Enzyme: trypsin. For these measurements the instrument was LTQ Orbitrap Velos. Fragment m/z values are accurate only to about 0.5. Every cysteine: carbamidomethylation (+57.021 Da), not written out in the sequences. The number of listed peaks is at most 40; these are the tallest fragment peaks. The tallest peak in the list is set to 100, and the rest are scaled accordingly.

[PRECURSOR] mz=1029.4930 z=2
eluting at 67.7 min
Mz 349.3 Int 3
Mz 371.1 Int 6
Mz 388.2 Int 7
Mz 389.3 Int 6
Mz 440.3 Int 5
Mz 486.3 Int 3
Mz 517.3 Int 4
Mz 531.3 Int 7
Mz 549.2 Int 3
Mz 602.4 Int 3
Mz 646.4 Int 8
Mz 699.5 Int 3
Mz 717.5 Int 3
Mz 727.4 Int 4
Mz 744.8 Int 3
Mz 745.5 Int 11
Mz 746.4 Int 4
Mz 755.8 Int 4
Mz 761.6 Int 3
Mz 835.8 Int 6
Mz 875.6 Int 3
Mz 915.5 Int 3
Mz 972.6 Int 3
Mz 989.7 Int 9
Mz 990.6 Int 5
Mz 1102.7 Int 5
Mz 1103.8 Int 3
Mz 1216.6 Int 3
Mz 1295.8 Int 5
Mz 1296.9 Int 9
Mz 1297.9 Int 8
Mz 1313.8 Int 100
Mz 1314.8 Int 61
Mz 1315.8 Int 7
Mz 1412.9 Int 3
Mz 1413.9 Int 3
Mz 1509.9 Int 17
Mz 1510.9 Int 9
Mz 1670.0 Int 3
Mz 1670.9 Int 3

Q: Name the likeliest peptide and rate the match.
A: EVCCPVPNLNNDGSITLR
Confidence in the match: secure
Not ruled out: n/a

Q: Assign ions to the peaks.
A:
| m/z | ion |
|---|---|
| 1313.8 | y12+ |
| 1314.8 | y12+ M+1 |
| 1509.9 | y14+ |
| 745.5 | b6+ |
| 1510.9 | y14+ M+1 |
| 1296.9 | y12-NH3+ |
| 989.7 | y9+ |
| 1297.9 | y12-NH3+ M+1 |
| 531.3 | b4-H2O+ |
| 835.8 | y15++ |
| 371.1 | b3-H2O+ |
| 1295.8 | y12-H2O+ |
| 990.6 | y9+ M+1 |
| 1102.7 | y10+ |
| 746.4 | b6+ M+1 |
| 755.8 | y14++ |
| 727.4 | b6-H2O+ |
| 915.5 | y16++ |
| 761.6 | y7+ |
| 1670.0 | y15+ |
| 1103.8 | y10+ M+1 |
| 875.6 | y8+ |
| 1216.6 | y11+ |
| 717.5 | a6+ |
| 972.6 | y9-NH3+ |
| 549.2 | b4+ |
| 1670.9 | y15+ M+1 |

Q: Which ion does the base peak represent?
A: The peak at m/z 1313.8 is the ion y12+, which here means the last 12 residues (PNLNNDGSITLR), charge 1+.

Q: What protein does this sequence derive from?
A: Complement component 4 binding protein alpha (C4BPA, A0AC11EDG7), residues 382 to 399.

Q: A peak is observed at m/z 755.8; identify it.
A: Peak m/z 755.8 -> y14++: the last 14 residues (PVPNLNNDGSITLR), charge 2+.

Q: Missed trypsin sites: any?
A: None.